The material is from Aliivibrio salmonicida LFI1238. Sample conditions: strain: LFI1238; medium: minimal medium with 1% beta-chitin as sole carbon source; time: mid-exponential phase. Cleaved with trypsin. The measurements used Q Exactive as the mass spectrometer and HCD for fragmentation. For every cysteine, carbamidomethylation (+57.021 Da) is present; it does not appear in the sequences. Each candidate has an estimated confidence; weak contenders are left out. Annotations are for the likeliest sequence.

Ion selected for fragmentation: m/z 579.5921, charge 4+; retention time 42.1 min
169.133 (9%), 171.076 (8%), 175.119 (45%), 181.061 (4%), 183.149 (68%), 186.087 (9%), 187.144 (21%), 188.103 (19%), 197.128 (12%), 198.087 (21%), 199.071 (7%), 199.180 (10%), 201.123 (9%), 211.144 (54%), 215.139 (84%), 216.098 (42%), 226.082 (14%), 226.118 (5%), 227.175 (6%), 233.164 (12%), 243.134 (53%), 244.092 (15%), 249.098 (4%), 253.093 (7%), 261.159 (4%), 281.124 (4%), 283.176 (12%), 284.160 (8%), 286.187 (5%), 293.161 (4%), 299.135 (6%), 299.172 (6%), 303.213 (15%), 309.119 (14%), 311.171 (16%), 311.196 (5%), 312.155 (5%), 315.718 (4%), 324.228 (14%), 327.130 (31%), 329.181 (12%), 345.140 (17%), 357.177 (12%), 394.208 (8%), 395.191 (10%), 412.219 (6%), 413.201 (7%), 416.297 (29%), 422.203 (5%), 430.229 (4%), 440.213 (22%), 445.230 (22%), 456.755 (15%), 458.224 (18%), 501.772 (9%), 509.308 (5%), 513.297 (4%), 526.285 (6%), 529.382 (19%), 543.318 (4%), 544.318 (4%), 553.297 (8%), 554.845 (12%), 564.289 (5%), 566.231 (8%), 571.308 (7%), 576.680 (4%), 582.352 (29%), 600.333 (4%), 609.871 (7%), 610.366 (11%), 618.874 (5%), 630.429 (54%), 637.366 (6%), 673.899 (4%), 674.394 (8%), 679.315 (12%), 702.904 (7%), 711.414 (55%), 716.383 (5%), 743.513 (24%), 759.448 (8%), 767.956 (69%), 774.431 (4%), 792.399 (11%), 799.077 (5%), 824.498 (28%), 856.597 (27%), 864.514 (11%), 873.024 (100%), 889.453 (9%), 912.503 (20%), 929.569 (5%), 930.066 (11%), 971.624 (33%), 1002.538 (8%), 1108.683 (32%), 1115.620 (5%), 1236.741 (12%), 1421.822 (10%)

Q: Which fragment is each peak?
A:
  175.119 y1 +R
  303.213 y2 +K
  416.297 y3 +I
  529.382 y4 +I
  630.429 y5 +T
  315.718 y5++
  743.513 y6 +I
  856.597 y7 +L
  971.624 y8 +D
  1108.683 y9 +H
  554.845 y9++
  1236.741 y10 +Q
  618.874 y10++
  1421.822 y12 +GQ
  711.414 y12++
  767.956 y13++ +L
  824.498 y14++ +L
  873.024 y15++ +P
  582.352 y15+++
  929.569 y16++ +L
  243.134 b2 +IE
  357.177 b3 +N
  458.224 b4 +T
  571.308 b5 +L
  286.187 y2-NH3
  609.871 y10-H2O++
  610.366 y10-NH3++
  673.899 y11-H2O++
  674.394 y11-NH3++
  702.904 y12-NH3++
  759.448 y13-NH3++
  864.514 y15-NH3++
  440.213 b4-H2O
  553.297 b5-H2O
  215.139 a2
  329.181 a3
  430.229 a4
  183.149 internal-LP-CO
  186.087 internal-GQ
  188.103 internal-NT-CO
  198.087 internal-NT-H2O
  199.180 internal-LL-CO
  211.144 internal-LP
  216.098 internal-NT
  226.082 internal-EN-H2O
  227.175 internal-LL
  244.092 internal-EN
  253.093 internal-HD
  299.172 internal-LGQ
  324.228 internal-LPL
  327.130 internal-ENT-H2O
  345.140 internal-ENT
  509.308 internal-PLLGQ
  637.366 internal-PLLGQQ
  930.066 y16++ M+1

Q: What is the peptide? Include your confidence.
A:
* IENTLPLLGQQHDLITIIKR (prob. 99%)

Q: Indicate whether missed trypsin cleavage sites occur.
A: 1; cleavage was missed after K19.